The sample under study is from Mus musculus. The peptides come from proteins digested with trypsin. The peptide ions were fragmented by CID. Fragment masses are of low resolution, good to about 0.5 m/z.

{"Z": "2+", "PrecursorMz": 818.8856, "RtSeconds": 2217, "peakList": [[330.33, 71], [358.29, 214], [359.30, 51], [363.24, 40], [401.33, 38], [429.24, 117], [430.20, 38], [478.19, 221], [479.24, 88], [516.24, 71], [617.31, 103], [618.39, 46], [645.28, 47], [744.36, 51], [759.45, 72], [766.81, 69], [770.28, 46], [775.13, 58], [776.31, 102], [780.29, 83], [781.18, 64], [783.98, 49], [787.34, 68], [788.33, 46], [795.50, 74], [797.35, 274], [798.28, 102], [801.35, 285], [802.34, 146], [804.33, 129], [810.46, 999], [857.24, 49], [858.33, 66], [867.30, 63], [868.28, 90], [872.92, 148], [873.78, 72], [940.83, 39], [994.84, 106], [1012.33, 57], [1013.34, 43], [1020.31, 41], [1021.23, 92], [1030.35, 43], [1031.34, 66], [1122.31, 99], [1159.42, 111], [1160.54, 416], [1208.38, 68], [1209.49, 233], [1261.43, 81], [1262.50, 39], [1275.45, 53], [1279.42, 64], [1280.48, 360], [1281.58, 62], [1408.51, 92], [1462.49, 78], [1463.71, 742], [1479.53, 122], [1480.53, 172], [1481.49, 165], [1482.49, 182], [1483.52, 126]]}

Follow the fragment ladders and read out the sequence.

Neutral precursor mass: 1635.757 Da, from m/z 818.8856 at charge 2+.

y-ion ladder, read starting at the C-terminus, from H2O plus a proton (19.018):
y(n) 478.19: +459.17 = an unread stretch
y(n) 770.28: +292.09 = possibly E + Y (order not shown)
y(n) 857.24: +86.96 = S
y(n) 1020.31: +163.07 = Y
y(n) 1208.38: +188.07 = possibly G + M, or S + T (order not shown)
y(n) 1279.42: +71.04 = A
End of the y ladder to MH+: 357.34 = Q with the terminal +229.16

In the b series, reading runs from the N-terminus and begins at a proton (1.007):
b1 358.29: +357.28 = Q with the terminal +229.16
b2 429.24: +70.95 = A
b3 516.24: +87.00 = S
b4 617.31: +101.07 = T
b5 780.29: +162.98 = Y
b6 867.30: +87.01 = S
b7 1030.35: +163.05 = Y
b8 1159.42: +129.07 = E
b(n) 1462.49: +303.07 = possibly F + R, or M(+15.99) + R (order not shown)
The last b ion falls 156.26 short of MH+ minus water, which corresponds to R

What the steps support is (+229.16)-QASTYSYE[303.07 Da]R; they leave the rest open.

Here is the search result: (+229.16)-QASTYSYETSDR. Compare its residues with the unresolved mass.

TSD weighs 303.107, for the gap of 303.07.
Calculated mass 1635.758 Da; observed 1635.757 Da.

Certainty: near certain
Fragment annotation: 478.19 = y_4; 770.28 = y_6 +YE; 857.24 = y_7 +S; 1020.31 = y_8 +Y; 1208.38 = y_10 +ST; 1279.42 = y_11 +A; 358.29 = b_1 +(+229.16)-Q; 429.24 = b_2 +A; 516.24 = b_3 +S; 617.31 = b_4 +T; 780.29 = b_5 +Y; 867.30 = b_6 +S; 1030.35 = b_7 +Y; 1159.42 = b_8 +E; 1462.49 = b_11 +TSD; 1261.43 = y_11-H2O; 330.33 = a_1; 401.33 = a_2; 359.30 = b_1 iso1; 430.20 = b_2 iso1; 479.24 = y_4 iso1; 618.39 = b_4 iso1